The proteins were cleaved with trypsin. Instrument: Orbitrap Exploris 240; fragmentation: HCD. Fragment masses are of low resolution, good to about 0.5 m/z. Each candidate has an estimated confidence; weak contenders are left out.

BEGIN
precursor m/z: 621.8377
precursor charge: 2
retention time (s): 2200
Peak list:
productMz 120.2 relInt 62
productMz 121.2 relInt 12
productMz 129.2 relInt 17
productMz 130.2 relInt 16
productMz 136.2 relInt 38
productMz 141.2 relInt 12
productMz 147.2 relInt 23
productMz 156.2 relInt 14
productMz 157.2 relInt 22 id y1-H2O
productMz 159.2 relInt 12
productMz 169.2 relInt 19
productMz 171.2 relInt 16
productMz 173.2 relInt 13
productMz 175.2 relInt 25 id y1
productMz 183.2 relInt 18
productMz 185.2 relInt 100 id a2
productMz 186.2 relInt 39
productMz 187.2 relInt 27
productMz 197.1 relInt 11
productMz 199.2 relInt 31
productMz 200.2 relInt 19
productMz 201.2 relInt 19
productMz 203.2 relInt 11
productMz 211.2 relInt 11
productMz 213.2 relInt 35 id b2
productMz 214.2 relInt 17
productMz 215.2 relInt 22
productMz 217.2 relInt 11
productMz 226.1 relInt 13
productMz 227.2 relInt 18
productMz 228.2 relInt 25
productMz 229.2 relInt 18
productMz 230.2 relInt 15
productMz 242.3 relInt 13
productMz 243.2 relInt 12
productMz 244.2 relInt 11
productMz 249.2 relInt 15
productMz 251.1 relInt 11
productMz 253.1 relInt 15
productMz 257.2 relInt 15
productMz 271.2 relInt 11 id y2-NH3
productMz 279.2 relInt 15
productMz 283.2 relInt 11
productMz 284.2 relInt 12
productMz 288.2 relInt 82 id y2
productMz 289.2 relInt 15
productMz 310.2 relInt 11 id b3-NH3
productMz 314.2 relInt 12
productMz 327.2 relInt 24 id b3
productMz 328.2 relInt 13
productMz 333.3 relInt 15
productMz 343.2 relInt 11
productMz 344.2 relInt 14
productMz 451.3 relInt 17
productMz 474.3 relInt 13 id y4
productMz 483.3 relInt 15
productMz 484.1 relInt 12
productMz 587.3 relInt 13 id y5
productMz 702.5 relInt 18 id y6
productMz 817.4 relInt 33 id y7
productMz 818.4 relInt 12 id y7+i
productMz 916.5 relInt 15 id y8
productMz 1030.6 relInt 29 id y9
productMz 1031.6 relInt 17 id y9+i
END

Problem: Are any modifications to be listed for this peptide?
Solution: No, there is none to report.

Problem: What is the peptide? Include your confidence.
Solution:
1. VLNVDDIADIR - 99%

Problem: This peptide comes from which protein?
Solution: Nuclear pore membrane glycoprotein 210 (LOC100577501, A0A7M7GF90), residues 931 to 941.

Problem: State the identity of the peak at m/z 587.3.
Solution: What appears at m/z 587.3 is y5, namely the last 5 residues (IADIR), charge 1+.

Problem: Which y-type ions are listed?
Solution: y1, y2, y4, y5, y6, y7, y8 and y9.